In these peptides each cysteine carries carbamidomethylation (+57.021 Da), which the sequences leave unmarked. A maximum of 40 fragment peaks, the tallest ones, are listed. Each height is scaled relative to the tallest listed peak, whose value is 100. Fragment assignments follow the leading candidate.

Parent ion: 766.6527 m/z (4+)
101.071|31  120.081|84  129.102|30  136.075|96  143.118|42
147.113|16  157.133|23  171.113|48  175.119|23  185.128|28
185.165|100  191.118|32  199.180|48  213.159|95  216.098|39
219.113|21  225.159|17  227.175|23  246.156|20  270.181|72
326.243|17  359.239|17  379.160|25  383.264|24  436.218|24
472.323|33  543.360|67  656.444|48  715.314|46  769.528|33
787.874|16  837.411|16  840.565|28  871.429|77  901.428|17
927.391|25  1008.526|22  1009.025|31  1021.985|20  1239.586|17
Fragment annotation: {"175.119": "y1", "246.156": "y2", "359.239": "y3", "472.323": "y4", "543.360": "y5", "656.444": "y6", "769.528": "y7", "840.565": "y8", "715.314": "b5", "927.391": "b7", "901.428": "b14++", "1021.985": "b17-H2O++", "101.071": "immonium Q", "136.075": "immonium Y"}
Sequences that fit:
#1 NRWEEPN(+0.98)QKLYNVEATSYALLALLAR [likely, 75%]
#2 NRWEEPNQKLYN(+0.98)VEATSYALLALLAR [unlikely, 5%]
#3 something unlisted [unlikely, 20%]
The site of the modification is ambiguous.
Source protein: Complement C3 (C3, Q2UVX4) | Position in protein: 1217-1242

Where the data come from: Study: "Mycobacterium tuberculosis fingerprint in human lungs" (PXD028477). The study covers Homo sapiens and Mycobacterium tuberculosis H37Rv. Sample conditions: material: exhaled breath condensate; extract: total protein, trypsin digest. Enzyme: trypsin. The experiment used Q Exactive HF-X as its mass spectrometer.